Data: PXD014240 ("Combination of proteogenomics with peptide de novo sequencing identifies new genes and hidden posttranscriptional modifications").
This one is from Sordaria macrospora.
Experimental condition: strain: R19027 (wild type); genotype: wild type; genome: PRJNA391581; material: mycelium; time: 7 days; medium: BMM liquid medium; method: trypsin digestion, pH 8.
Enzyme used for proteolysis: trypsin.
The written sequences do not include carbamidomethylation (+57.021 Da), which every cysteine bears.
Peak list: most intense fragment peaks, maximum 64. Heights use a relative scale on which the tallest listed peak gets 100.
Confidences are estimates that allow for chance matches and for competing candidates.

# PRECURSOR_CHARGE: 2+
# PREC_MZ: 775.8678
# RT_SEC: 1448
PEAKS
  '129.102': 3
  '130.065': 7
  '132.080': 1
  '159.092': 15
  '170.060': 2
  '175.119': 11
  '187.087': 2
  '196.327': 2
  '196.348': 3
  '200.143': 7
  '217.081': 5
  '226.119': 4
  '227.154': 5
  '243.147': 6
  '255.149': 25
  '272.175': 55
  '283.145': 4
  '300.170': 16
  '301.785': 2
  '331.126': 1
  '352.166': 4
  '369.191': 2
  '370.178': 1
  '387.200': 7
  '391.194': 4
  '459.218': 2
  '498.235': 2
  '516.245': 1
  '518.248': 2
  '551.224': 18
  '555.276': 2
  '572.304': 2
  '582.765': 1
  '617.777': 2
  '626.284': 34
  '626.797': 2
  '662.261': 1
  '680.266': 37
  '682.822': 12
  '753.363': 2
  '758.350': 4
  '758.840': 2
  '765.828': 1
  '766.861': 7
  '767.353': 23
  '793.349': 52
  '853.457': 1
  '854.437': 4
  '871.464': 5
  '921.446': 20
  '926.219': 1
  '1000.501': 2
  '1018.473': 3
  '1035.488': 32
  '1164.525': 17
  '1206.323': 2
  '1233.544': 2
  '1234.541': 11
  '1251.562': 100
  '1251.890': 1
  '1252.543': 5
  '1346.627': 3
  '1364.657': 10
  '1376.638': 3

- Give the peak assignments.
  175.119 is y1+; 391.194 is y3+; 551.224 is y4+; 680.266 is y5+; 793.349 is y6+; 921.446 is y7+; 1035.488 is y8+; 518.248 is y8++; 1164.525 is y9+; 582.765 is y9++; 1251.562 is y10+; 626.284 is y10++; 1364.657 is y11+; 682.822 is y11++; 300.170 is b2+; 387.200 is b3+; 516.245 is b4+; 871.464 is b7+; 1000.501 is b8+; 662.261 is y5-H2O+; 1233.544 is y10-H2O+; 1234.541 is y10-NH3+; 617.777 is y10-NH3++; 1346.627 is y11-H2O+; 369.191 is b3-H2O+; 498.235 is b4-H2O+; 853.457 is b7-H2O+; 854.437 is b7-NH3+; 272.175 is a2+; 766.861 is prec-H2O++; 767.353 is prec-NH3++; 217.081 is internal-SE; 243.147 is internal-NK; 331.126 is internal-SEN; 459.218 is internal-SENK; 159.092 is imm W

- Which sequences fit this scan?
  WLSENKLECSER
Certainty: 99%
Alternatives: none found

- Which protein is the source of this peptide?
  Clathrin heavy chain (SMACR_05963, A0A8S8ZQY1), residues 454 to 465.